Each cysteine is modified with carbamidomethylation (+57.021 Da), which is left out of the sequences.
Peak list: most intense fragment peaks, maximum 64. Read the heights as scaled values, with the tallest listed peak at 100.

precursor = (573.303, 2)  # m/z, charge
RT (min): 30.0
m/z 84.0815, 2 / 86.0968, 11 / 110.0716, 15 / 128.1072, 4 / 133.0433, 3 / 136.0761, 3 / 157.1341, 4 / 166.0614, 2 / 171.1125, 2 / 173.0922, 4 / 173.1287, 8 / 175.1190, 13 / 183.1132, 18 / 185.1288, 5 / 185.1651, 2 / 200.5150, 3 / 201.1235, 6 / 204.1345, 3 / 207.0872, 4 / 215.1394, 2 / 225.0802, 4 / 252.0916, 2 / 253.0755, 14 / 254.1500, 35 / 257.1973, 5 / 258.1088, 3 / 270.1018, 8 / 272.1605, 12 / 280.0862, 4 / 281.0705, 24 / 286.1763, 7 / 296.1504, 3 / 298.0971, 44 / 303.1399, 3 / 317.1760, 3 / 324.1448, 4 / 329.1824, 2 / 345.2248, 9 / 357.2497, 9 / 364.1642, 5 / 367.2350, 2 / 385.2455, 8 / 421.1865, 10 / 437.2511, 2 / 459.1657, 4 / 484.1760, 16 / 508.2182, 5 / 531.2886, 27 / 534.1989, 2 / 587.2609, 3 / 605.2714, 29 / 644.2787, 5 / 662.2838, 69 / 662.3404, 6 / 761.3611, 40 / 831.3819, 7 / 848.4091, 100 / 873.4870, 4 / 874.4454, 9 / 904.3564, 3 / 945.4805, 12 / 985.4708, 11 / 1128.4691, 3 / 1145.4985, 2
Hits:
  VTALVGPSGCGK | 99%
Calculated mass: 1144.5910 Da
Measured neutral mass: 1144.591 Da
Ions assigned: immonium K-NH3 at 84.0815 | immonium L/I at 86.0968 | immonium C(cam) at 133.0433 | int(AL-CO) at 157.1341 | int(TA) at 173.0922 | a2 at 173.1287 | b2-H2O at 183.1132 | int(AL) at 185.1288 | b2 at 201.1235 | y2 at 204.1345 | b3-H2O at 254.1500 | b3 at 272.1605 | int(TAL) at 286.1763 | y6(2+) at 303.1399 | a4 at 357.2497 | y3 at 364.1642 | b4-H2O at 367.2350 | b4 at 385.2455 | y4 at 421.1865 | int(PSGCG) at 459.1657 | y5 at 508.2182 | y6-H2O at 587.2609 | y6 at 605.2714 | y7-H2O at 644.2787 | y8 at 761.3611 | y9 at 874.4454 | y10 at 945.4805
Likely interfering peptide: CHWMGEAVR (2+, m/z 573.25): y1 at 175.1190 | b2 at 298.0971 | y3 at 345.2248 | b3 at 484.1760 | y5 at 531.2886 | y7 at 848.4091 | y8 at 985.4708

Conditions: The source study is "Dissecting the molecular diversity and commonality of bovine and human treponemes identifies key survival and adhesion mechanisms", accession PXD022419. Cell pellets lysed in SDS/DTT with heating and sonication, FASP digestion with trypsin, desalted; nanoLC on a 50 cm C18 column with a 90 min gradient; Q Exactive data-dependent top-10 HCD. Sample details: organism: Treponema phagedenis; material: cell pellet. Enzyme used for proteolysis: trypsin. The instrument used was Q Exactive.